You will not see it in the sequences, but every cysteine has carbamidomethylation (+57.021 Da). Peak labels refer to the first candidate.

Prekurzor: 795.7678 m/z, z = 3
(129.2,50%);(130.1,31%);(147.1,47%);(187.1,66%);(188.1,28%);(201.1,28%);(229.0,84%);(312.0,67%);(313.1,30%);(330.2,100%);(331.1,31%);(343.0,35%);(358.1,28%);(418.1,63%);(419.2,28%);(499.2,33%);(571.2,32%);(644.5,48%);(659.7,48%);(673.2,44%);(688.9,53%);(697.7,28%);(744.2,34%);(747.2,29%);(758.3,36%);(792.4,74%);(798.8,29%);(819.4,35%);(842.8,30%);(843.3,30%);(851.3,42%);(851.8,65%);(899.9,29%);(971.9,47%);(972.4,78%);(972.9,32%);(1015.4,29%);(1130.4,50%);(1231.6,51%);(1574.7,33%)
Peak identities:
ion	m/z
y1	147.1
y3++	187.1
y8	1015.4
y9	1130.4
y10	1231.6
y11++	673.2
y14++	851.8
y17++	972.4
b2	229.0
b3	330.2
b6	571.2
b20+++	747.2
a2	201.1
y20+++ or y6	758.3
y14-NH3++ or y14-H2O++	842.8
ID: IDTIGAIKDNLTDEQKQELLK
Confidence: 0.99
Formula: C103H177N27O37
Calculated mass: 2384.2799 Da
Intensity explained: 44%
Backbone bonds with an ion: 11 of 20
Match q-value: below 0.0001
Neutral mass: 2384.282 Da
Residues whose order the peaks leave open: I1-D2, G5-A6, K8-N10, E14-E18

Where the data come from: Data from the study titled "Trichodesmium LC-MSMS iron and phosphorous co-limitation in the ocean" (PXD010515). Sample: Trichodesmium erythraeum IMS101. The sample: strain: IMS101. Proteins were subjected to digestion with trypsin. The data come from Orbitrap Fusion. Fragments were measured at unit resolution, so match them within 0.5 m/z.